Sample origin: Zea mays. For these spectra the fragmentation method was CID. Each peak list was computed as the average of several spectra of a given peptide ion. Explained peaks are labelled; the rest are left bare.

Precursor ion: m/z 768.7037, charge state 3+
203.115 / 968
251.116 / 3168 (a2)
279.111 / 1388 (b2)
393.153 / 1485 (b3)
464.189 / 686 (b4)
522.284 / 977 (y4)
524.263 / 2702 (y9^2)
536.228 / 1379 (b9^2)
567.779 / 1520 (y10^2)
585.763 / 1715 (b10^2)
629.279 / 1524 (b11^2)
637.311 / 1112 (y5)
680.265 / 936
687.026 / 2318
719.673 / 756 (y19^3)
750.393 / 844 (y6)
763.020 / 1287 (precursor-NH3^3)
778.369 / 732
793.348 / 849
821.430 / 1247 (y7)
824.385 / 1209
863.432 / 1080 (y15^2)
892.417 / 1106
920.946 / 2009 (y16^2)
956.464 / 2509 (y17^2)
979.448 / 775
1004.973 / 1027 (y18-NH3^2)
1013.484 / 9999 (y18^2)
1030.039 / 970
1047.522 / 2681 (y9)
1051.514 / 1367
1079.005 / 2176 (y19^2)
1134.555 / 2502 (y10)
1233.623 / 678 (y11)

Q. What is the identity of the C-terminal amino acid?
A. K, lysine.

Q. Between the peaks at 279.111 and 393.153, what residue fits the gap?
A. Delta = 114.042; match: asparagine (N) (residue mass 114.043).

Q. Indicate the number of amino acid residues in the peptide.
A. Length: 20 residues.

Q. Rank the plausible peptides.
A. {"FMNADNQHLVSPEAIDFLDK": "99%"}